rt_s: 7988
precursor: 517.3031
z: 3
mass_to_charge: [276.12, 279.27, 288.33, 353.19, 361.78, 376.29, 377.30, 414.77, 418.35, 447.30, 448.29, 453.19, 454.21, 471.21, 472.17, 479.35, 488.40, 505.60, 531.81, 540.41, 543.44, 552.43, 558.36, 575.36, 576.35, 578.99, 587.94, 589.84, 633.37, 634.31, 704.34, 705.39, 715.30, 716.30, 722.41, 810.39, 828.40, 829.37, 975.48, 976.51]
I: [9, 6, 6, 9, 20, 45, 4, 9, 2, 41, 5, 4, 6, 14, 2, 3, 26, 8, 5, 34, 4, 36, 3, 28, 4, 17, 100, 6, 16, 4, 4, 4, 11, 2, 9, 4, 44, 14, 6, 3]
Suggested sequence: QSGVVPFIFQAK[+229.1629] (0.99)
Calculated mass: 1548.8867 Da
Error: +0.5 ppm
Intensity explained: 91%
Cleavages seen: 7 of 11
Protein match: Collagen alpha-3(VI) chain (COL6A3, P12111)
Position in protein: 965-976
Measured neutral mass: 1548.887 Da
Assigned peaks: 276.12 b6-H2O(2+) or b6-NH3(2+), 288.33 y3(2+), 361.78 y4(2+), 376.29 y1, 377.30 y1 M+1, 414.77 b8(2+), 418.35 y5(2+), 447.30 y2, 448.29 y2 M+1, 453.19 b5-H2O, 454.21 b5-NH3, 471.21 b5, 472.17 b5 M+1, 479.35 b9-H2O(2+), 488.40 b9(2+), 540.41 y7(2+), 543.44 b10-H2O(2+), 552.43 b10(2+), 558.36 y3-NH3, 575.36 y3, 576.35 y3 M+1, 578.99 b11-H2O(2+), 587.94 b11(2+), 589.84 y8(2+), 704.34 y4-H2O, 715.30 b7, 716.30 b7 M+1, 722.41 y4, 810.39 b8-H2O, 828.40 b8, 829.37 b8 M+1, 975.48 b9, 976.51 b9 M+1

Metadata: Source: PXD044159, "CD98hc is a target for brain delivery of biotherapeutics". Organism of origin: Homo sapiens. The peptides result from digestion with trypsin. Tandem mass spectra were obtained on Orbitrap Fusion by means of CID fragmentation. Fragment tolerance: 0.5 m/z.